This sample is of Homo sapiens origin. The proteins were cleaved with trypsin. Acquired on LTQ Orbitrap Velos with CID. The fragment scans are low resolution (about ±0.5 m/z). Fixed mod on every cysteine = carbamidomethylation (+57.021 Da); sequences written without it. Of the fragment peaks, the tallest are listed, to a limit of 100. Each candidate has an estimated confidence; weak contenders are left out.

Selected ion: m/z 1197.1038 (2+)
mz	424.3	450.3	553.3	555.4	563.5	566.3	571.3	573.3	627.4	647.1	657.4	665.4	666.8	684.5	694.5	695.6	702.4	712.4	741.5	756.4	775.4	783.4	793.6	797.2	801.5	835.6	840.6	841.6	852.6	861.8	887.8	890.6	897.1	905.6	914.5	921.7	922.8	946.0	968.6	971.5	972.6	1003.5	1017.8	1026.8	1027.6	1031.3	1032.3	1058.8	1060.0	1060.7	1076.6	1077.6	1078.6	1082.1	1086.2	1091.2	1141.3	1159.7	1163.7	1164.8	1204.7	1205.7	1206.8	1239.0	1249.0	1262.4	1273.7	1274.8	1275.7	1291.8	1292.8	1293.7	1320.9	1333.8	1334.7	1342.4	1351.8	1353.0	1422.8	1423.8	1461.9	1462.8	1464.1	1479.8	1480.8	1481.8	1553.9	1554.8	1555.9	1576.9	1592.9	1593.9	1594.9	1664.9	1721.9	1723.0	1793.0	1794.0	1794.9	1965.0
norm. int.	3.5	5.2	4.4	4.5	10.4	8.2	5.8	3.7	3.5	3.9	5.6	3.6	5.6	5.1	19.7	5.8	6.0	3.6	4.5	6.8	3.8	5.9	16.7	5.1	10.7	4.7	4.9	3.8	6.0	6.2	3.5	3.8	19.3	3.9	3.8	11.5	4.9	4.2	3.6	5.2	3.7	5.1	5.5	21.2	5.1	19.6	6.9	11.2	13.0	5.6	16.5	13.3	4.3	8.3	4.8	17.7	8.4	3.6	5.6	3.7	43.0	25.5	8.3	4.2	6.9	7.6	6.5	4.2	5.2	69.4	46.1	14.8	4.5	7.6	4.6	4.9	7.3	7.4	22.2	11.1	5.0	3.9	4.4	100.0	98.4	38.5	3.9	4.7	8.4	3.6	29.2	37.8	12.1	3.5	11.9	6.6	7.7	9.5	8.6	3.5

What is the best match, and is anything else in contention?
IVEGSDAEIGMSPWQVMLFRK
Confidence in the match: 99%

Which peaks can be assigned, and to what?
y3+	450.3
y4+	563.5
y5+	694.5
y6+	793.6
y7+	921.7
y9+	1204.7
y10+	1291.8
y11+	1422.8
y12+	1479.8
y13+	1592.9
y13++	797.2
y14+	1721.9
y15+	1793.0
y15++	897.1
y18++	1026.8
y19++	1091.2
b8+	801.5
b9+	914.5
b10+	971.5
y10-H2O+	1273.7
y12-H2O+	1461.9
y19-H2O++	1082.1
b8-H2O+	783.4
a6+	573.3
y5+ M+1	695.6
y7+ M+1	922.8
b10+ M+1	972.6
y9+ M+1	1205.7
y10+ M+1	1292.8
y11+ M+1	1423.8
y12+ M+1	1480.8
y14+ M+1	1723.0
y15+ M+1	1794.0

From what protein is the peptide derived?
Prothrombin (F2, P00734), residues 364 to 384.